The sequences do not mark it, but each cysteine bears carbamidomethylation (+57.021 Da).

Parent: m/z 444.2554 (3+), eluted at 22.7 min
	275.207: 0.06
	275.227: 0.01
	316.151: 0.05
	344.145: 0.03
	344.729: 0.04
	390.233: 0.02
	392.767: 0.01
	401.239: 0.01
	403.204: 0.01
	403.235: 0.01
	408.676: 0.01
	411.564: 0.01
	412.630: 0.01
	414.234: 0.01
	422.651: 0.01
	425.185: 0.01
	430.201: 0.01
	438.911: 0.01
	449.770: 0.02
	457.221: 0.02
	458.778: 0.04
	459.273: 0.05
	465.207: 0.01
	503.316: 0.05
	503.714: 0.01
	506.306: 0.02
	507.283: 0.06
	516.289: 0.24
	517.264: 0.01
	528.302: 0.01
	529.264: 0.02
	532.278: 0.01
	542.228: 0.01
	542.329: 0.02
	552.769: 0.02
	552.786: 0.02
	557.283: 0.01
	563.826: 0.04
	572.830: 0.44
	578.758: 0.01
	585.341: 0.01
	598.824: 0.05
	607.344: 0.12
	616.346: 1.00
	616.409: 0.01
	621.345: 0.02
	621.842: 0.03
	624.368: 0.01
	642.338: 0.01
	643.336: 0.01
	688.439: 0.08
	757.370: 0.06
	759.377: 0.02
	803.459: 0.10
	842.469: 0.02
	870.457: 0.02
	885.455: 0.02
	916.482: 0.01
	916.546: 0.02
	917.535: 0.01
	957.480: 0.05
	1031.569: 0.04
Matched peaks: 616.346 is y11 2+; 572.830 is y10 2+; 516.289 is y9 2+; 607.344 is y11-H2O 2+; 803.459 is y7; 688.439 is y6; 507.283 is y9-H2O 2+; 275.207 is y2; 503.316 is y4; 316.151 is internal SLD; 1031.569 is y9; 458.778 is y8 2+; 563.826 is y10-H2O 2+; 344.145 is internal DLD; 916.546 is y8; 449.770 is y8-H2O 2+; 390.233 is y3; 643.336 is b6; 414.234 is internal LDGK; 528.302 is b5
Candidates: {"VSLDLDGKLDKK": 0.99}
Precursor mass error: -4.5 ppm; Matched intensity: 76%; Cleavages seen: 9 of 11; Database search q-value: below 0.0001; Observed mass: 1329.744 Da

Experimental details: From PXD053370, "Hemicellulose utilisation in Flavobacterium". Taxon: Flavobacterium sp. F52. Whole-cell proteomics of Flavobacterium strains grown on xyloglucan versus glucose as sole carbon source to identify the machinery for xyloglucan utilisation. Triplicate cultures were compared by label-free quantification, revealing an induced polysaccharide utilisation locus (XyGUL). Experimental condition: material: whole cells; medium: minimal A medium with glucose. Cleaved with trypsin. Acquisition instrument: Orbitrap Fusion.